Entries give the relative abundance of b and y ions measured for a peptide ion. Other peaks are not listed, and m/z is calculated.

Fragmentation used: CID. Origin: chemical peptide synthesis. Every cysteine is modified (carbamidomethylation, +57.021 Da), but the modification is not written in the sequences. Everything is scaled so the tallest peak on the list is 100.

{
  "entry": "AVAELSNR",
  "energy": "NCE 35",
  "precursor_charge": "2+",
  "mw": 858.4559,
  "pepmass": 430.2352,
  "mz_values": [171.113, 175.119, 242.150, 245.143, 289.162, 309.664, 345.182, 371.193, 376.194, 394.717, 484.277, 489.278, 571.309, 618.321, 685.352, 689.358, 788.426],
  "intensity_values": [28, 1, 8, 1, 7, 1, 22, 14, 32, 4, 16, 28, 5, 22, 1, 100, 1],
  "assignment": ["b2", "y1", "b3", "y4++", "y2", "y5++", "y6++", "b4", "y3", "y7++", "b5", "y4", "b6", "y5", "b7", "y6", "y7"]
}

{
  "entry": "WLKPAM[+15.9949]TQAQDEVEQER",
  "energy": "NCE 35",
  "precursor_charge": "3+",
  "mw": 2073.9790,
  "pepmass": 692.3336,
  "mz_values": [214.636, 263.163, 281.135, 300.171, 304.162, 330.669, 372.199, 395.190, 422.723, 428.266, 432.220, 452.704, 486.752, 516.733, 522.271, 525.318, 552.252, 561.263, 586.300, 596.355, 616.281, 643.814, 660.331, 666.805, 708.335, 740.323, 743.391, 757.869, 775.841, 789.374, 822.390, 824.368, 844.439, 886.420, 888.415, 904.401, 944.957, 950.941, 972.497, 1032.459, 1043.534, 1103.496, 1171.593, 1231.555, 1286.620, 1332.603, 1415.662, 1514.731, 1550.675, 1643.773],
  "intensity_values": [1, 3, 1, 18, 13, 1, 3, 1, 7, 14, 29, 2, 24, 17, 32, 1, 21, 92, 28, 5, 15, 56, 75, 15, 11, 5, 15, 28, 2, 46, 20, 100, 32, 20, 87, 99, 16, 24, 23, 43, 32, 39, 3, 1, 1, 1, 1, 1, 1, 1],
  "assignment": ["b3++", "b4++", "y4++", "b2", "y2", "y5++", "b6++", "y6++", "b7++", "b3", "y3", "y7++", "b8++", "y8++", "b9++", "b4", "y9++", "y4", "b10++", "b5", "y10++", "b11++", "y5", "y11++", "b12++", "y12++", "b6", "b13++", "y13++", "y6", "b14++", "y14++", "b7", "b15++", "y15++", "y7", "y16++", "b16++", "b8", "y8", "b9", "y9", "b10", "y10", "b11", "y11", "b12", "b13", "y13", "b14"]
}

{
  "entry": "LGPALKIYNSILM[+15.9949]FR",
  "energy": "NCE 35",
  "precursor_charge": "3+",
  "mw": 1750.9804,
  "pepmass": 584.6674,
  "mz_values": [171.113, 175.119, 235.115, 268.166, 291.657, 322.187, 339.203, 347.237, 348.199, 391.715, 428.768, 448.737, 452.287, 469.223, 485.790, 529.306, 530.268, 580.382, 582.307, 642.390, 650.858, 693.466, 695.391, 707.400, 715.907, 742.918, 782.423, 789.442, 791.445, 819.955, 856.529, 896.466, 970.572, 1057.604, 1059.529, 1170.688, 1172.613],
  "intensity_values": [2, 4, 1, 3, 15, 20, 18, 2, 16, 10, 7, 16, 62, 50, 21, 77, 12, 1, 1, 17, 33, 16, 36, 48, 13, 9, 42, 6, 100, 67, 16, 11, 11, 21, 2, 6, 2],
  "assignment": ["b2", "y1", "y3++", "b3", "y4++", "y2", "b4", "b7++", "y5++", "y6++", "b8++", "y7++", "b5", "y3", "b9++", "b10++", "y8++", "b6", "y4", "b12++", "y10++", "b7", "y5", "y11++", "b13++", "y12++", "y6", "b14++", "y13++", "y14++", "b8", "y7", "b9", "b10", "y8", "b11", "y9"]
}

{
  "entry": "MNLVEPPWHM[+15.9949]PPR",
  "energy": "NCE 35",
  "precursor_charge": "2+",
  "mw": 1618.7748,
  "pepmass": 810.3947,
  "mz_values": [246.091, 272.172, 359.175, 369.224, 420.203, 458.243, 468.729, 516.260, 517.255, 581.777, 587.286, 626.286, 631.311, 653.319, 674.812, 687.853, 723.339, 839.398, 936.451, 967.471, 1033.504, 1104.530, 1162.546, 1251.565, 1261.615, 1348.618, 1374.699, 1445.670, 1488.742],
  "intensity_values": [4, 2, 15, 13, 2, 5, 4, 7, 54, 2, 17, 2, 7, 9, 5, 8, 2, 3, 10, 6, 100, 6, 21, 17, 4, 2, 1, 6, 1],
  "assignment": ["b2", "y2", "b3", "y3", "y6++", "b4", "y7++", "y4", "y8++", "y9++", "b5", "b10++", "y10++", "y5", "b11++", "y11++", "b12++", "y6", "y7", "b8", "y8", "b9", "y9", "b10", "y10", "b11", "y11", "b12", "y12"]
}

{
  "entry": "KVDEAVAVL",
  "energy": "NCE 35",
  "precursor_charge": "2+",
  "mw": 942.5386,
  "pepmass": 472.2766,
  "mz_values": [228.171, 231.170, 236.624, 272.142, 302.207, 321.676, 343.198, 357.195, 401.276, 406.729, 472.240, 472.313, 543.277, 601.356, 642.346, 713.383, 716.383, 812.451],
  "intensity_values": [1, 8, 1, 1, 10, 1, 1, 13, 2, 100, 1, 1, 3, 1, 25, 39, 1, 69],
  "assignment": ["b2", "y2", "b4++", "b5++", "y3", "b6++", "b3", "b7++", "y4", "b8++", "b4", "y5", "b5", "y6", "b6", "b7", "y7", "b8"]
}

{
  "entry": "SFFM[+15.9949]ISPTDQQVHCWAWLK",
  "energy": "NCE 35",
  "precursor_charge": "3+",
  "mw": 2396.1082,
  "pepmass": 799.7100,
  "mz_values": [235.108, 259.160, 260.197, 352.200, 382.176, 432.215, 446.276, 517.313, 529.212, 550.279, 614.308, 642.296, 678.338, 703.393, 729.328, 767.853, 786.375, 826.380, 834.901, 847.869, 863.423, 878.417, 927.428, 934.959, 940.908, 1000.482, 1008.477, 1042.455, 1069.467, 1082.011, 1099.551, 1126.009, 1155.545, 1170.514, 1227.609, 1298.572, 1355.668, 1397.641, 1470.695, 1571.742],
  "intensity_values": [1, 1, 1, 1, 5, 1, 2, 1, 9, 2, 5, 11, 4, 4, 6, 11, 2, 1, 41, 1, 2, 100, 1, 49, 1, 2, 29, 1, 2, 19, 1, 2, 1, 1, 1, 1, 1, 1, 1, 1],
  "assignment": ["b2", "y4++", "y2", "y5++", "b3", "y6++", "y3", "y4", "b4", "y8++", "y9++", "b5", "y10++", "y5", "b6", "b13++", "y12++", "b7", "y13++", "b14++", "y6", "y14++", "b8", "y15++", "b15++", "y7", "y16++", "b9", "b17++", "y17++", "y8", "b18++", "y18++", "b10", "y9", "b11", "y10", "b12", "y11", "y12"]
}

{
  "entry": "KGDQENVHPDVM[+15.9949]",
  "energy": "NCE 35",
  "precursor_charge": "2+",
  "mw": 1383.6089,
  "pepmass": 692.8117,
  "mz_values": [265.122, 301.151, 357.168, 380.149, 386.185, 414.189, 429.209, 454.715, 477.201, 503.241, 558.252, 560.755, 600.253, 610.289, 614.260, 628.764, 672.295, 713.329, 771.363, 827.372, 908.422, 956.414, 1005.475, 1084.473, 1120.502, 1199.500, 1219.570, 1256.521],
  "intensity_values": [5, 4, 1, 1, 1, 1, 1, 4, 51, 1, 2, 43, 4, 56, 13, 4, 2, 2, 14, 4, 100, 2, 1, 4, 5, 1, 2, 6],
  "assignment": ["y2", "b3", "y6++", "y3", "b7++", "y7++", "b4", "b8++", "y4", "b9++", "b5", "b10++", "y10++", "b11++", "y5", "y11++", "b6", "y6", "b7", "y7", "b8", "y8", "b9", "y9", "b10", "y10", "b11", "y11"]
}